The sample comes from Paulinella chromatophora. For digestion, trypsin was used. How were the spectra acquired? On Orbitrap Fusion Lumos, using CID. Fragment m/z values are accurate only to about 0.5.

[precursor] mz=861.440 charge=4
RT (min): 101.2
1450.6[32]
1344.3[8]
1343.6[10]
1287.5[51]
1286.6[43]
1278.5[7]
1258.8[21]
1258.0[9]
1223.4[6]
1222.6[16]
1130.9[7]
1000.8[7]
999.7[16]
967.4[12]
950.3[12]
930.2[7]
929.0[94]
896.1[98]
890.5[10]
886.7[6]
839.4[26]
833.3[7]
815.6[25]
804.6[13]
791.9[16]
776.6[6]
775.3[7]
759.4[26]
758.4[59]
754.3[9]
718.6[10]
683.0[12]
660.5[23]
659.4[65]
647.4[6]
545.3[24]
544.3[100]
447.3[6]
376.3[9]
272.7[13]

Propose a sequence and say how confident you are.
1. NK[+229.1629]PFNEGYNAANGEYVDM[+15.9949]LAAGIVDPAK[+229.1629] (confident, 99%)

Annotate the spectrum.
272.7 is y3^2+, 376.3 is y1, 447.3 is y2, 544.3 is y3, 545.3 is y3 iso1, 647.4 is b9^2+, 659.4 is y4, 660.5 is y4 iso1, 683.0 is b10^2+, 718.6 is b11^2+, 758.4 is y5, 759.4 is y5 iso1, 775.3 is b12^2+, 950.3 is b15^2+, 999.7 is b16^2+ or y8, 1130.9 is b18^2+, 1222.6 is b20^2+, 1258.0 is b21^2+, 1286.6 is b22^2+, 1343.6 is b23^2+, 1450.6 is b25^2+

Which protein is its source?
Chaperonin GroEL (groEL, B1X3Z7), residues 471 to 498.

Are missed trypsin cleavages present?
It has none.

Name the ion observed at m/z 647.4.
mz=647.4; ion=b9^2+; description=the first 9 residues (NKPFNEGYN), charge 2+

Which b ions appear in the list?
b9, b10, b11, b12, b15, b18, b20, b21, b22, b23 and b25.